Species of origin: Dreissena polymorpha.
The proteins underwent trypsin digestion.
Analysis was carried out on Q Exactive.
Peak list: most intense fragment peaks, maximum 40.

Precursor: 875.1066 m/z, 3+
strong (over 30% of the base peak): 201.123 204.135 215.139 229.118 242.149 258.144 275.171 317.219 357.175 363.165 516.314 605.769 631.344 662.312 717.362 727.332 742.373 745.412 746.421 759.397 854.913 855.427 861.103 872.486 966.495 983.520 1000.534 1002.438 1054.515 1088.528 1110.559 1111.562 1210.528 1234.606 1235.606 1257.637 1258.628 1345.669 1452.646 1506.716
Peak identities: {"y2 +QK": 275.171, "y4 +LQ": 516.314, "y5 +D": 631.344, "y6 +Q": 759.397, "y7 +I": 872.486, "y8 +Q": 1000.534, "b2 +LD": 229.118, "b8": 1002.438, "b10 +HA": 1210.528, "b10(2+)": 605.769, "b11(2+) +L": 662.312, "b12 +E": 1452.646, "y2-NH3": 258.144, "y6-NH3": 742.373, "y8-NH3": 983.520, "a2": 201.123, "internal QI": 242.149, "internal IQD": 357.175}
Call: LDEEEETRHALEK[Carbamyl]QIQDLQQK - strong
Calculated mass: 2622.2885 Da | Precursor mass error: +3.6 ppm | Intensity explained: 43% | Bond coverage: 11 of 20 | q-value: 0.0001 | Neutral mass: 2622.298 Da